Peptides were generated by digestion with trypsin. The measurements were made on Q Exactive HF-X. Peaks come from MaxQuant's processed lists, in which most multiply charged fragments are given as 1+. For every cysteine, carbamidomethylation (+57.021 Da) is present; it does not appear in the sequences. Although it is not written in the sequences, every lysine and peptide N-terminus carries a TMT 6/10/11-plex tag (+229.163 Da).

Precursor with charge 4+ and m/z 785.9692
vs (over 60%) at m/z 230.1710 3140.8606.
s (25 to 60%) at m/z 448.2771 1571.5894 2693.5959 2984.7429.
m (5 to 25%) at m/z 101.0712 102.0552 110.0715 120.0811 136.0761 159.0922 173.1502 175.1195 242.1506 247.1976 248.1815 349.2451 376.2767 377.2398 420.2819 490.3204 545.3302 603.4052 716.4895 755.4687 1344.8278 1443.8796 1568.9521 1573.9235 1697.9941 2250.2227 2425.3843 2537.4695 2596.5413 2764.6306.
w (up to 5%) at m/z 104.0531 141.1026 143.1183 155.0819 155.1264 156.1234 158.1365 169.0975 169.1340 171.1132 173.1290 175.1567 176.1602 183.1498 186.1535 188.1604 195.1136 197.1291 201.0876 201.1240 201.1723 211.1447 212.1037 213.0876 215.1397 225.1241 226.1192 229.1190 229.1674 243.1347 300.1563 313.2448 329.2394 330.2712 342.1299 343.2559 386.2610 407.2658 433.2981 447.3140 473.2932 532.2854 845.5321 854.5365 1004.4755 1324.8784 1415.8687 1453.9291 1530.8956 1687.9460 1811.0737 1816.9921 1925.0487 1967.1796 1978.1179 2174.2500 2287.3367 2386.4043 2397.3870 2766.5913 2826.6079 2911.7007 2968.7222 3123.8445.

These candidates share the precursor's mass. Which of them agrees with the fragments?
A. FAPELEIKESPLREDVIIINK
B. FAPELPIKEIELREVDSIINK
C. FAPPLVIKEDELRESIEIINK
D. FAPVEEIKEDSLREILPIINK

FAPPLVIKEDELRESIEIINK, listed as C. Matched fragment ions of the b and y series: 11 for A, 12 for B, 26 for C and 13 for D.

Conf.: secure, 99%
Peak annotations: immonium E = 102.0552, immonium F = 120.0811, tag ion = 230.1710, a1 = 349.2451, y1 = 376.2767, b1 = 377.2398, int. PPLV = 407.2658, a2 = 420.2819, b2 = 448.2771, y2-NH3 = 473.2932, y2 = 490.3204, b3 = 545.3302, y3 = 603.4052, y4 = 716.4895, b5 = 755.4687, y5 = 845.5321, b6 = 854.5365, b8 = 1324.8784, y10 = 1443.8796, b9 = 1453.9291, b10 = 1568.9521, y12 = 1687.9460, b11 = 1697.9941, b12 = 1811.0737, y13 = 1816.9921, b13 = 1967.1796, y14 = 2174.2500, y15 = 2287.3367, y16 = 2386.4043, a17 = 2397.3870, b17 = 2425.3843, y18 = 2596.5413, y19 = 2693.5959, y20 = 2764.6306, p = 3140.8606